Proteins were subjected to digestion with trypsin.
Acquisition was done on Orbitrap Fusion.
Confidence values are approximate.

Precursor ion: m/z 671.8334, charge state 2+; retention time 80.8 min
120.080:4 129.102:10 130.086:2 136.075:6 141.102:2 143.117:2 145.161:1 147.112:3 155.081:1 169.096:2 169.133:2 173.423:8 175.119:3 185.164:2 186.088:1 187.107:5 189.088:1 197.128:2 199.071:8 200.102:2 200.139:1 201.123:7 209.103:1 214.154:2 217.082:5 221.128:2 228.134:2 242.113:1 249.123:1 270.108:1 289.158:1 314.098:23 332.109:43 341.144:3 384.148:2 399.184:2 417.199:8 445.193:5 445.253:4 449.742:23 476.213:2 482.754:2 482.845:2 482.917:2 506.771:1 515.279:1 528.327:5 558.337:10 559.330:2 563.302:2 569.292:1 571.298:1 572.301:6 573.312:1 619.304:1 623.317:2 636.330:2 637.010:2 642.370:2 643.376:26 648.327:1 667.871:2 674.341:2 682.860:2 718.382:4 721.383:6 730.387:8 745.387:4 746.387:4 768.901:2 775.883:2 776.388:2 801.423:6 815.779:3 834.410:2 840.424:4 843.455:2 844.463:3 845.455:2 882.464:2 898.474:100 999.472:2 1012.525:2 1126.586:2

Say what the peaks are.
[(175.119, "y1"), (289.158, "y3"), (445.253, "y5"), (558.337, "y6"), (730.387, "y8"), (801.423, "y9"), (898.474, "y10"), (449.742, "y10^2"), (1126.586, "y12"), (217.082, "b2"), (332.109, "b3"), (445.193, "b4"), (199.071, "b2-H2O"), (314.098, "b3-H2O"), (189.088, "a2"), (417.199, "a4"), (141.102, "int PA-CO"), (169.096, "int PA"), (341.144, "int PAGD")]

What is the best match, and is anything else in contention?
DTDIPAGDIGVGGR
Posterior probability: 0.99
Could also be: none found

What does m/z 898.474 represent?
Identity of m/z 898.474: y10 - the last 10 residues (PAGDIGVGGR), charge 1+.

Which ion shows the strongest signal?
What appears at m/z 898.474 is y10, namely the last 10 residues (PAGDIGVGGR), charge 1+.

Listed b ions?
b2, b3 and b4.

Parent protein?
Glutamate dehydrogenase (ABID13_005335, A0A3E2V723, Enterocloster citroniae), residues 159 to 172 (not unique: other genes encoding it, 2).